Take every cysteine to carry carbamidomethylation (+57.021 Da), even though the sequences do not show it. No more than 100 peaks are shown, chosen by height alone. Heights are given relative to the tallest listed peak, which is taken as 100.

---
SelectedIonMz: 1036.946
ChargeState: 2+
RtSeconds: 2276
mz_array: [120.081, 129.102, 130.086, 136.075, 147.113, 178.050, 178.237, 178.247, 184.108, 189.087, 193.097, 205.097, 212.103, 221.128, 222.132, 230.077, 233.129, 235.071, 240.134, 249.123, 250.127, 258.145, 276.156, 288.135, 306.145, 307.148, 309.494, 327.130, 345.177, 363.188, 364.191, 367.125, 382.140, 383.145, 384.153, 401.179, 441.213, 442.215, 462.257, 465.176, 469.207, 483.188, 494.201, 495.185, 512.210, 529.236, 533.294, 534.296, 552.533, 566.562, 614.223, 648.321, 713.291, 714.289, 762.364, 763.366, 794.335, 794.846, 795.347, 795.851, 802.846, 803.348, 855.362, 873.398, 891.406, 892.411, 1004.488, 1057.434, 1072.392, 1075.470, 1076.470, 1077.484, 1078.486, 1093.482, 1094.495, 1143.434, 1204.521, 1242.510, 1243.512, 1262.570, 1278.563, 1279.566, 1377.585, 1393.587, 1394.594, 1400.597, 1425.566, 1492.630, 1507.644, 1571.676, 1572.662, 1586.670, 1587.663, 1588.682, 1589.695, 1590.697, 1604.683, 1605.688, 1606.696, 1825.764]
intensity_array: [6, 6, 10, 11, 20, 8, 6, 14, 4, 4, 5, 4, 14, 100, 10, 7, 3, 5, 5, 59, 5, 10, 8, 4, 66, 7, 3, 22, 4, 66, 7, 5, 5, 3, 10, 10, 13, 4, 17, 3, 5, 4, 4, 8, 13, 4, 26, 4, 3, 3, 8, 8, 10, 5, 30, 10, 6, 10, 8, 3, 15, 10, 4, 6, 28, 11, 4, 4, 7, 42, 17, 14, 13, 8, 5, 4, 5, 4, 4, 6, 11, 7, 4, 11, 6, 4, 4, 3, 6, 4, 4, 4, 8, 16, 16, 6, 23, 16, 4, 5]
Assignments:
- 147.113: y1+ +K
- 276.156: y2+ +E
- 363.188: y3+ +S
- 462.257: y4+ +V
- 533.294: y5+ +A
- 648.321: y6+ +D
- 762.364: y7+ +N
- 891.406: y8+ +E
- 1093.482: y9+ +W[+15.9949]
- 1278.563: y11+ +GQ
- 1393.587: y12+ +D
- 1507.644: y13+ +N
- 1604.683: y14+ +P
- 802.846: y14++
- 249.123: b2+ +TF
- 306.145: b3+ +G
- 469.207: b4+ +Y
- 1425.566: b12+
- 129.102: y1-H2O+
- 130.086: y1-NH3+
- 258.145: y2-H2O+
- 345.177: y3-H2O+
- 873.398: y8-H2O+
- 1075.470: y9-H2O+
- 1204.521: y10-NH3+
- 1586.670: y14-H2O+
- 1587.663: y14-NH3+
- 794.335: y14-NH3++
- 288.135: b3-H2O+
- 221.128: a2+
- 441.213: a4+
- 184.108: int. PN-CO
- 205.097: int. FG
- 212.103: int. PN
- 230.077: int. ND
- 327.130: int. PND
- 384.153: int. PNDG
- 512.210: int. PNDGQ
- 714.289: int. PNDGQW[+15.9949]
- 120.081: imm F
- 136.075: imm Y
- 222.132: a2+ isotope
- 250.127: b2+ isotope
- 307.148: b3+ isotope
- 364.191: y3+ isotope
- 442.215: a4+ isotope
- 534.296: y5+ isotope
- 763.366: y7+ isotope
- 803.348: y14++ isotope
- 892.411: y8+ isotope
- 1076.470: y9-H2O+ isotope
- 1094.495: y9+ isotope
- 1279.566: y11+ isotope
- 1394.594: y12+ isotope
- 1605.688: y14+ isotope
- 1606.696: y14+ 2nd isotope
Best match: TFGYPNDGQW[+15.9949]ENDAVSEK (90%)
Mods: oxidation on W10
Monoisotopic mass: 2071.8759 Da
Cleavages seen: 15 of 17
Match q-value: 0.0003
Measured neutral mass: 2071.877 Da
Residues whose order the peaks leave open: T1-F2, G8-Q9

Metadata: Origin (species): Prevotella intermedia ATCC 25611 = DSM 20706. Sample conditions: strain: ATCC 25611. The protease used was trypsin. How were the spectra acquired? On Orbitrap Fusion Lumos, using HCD.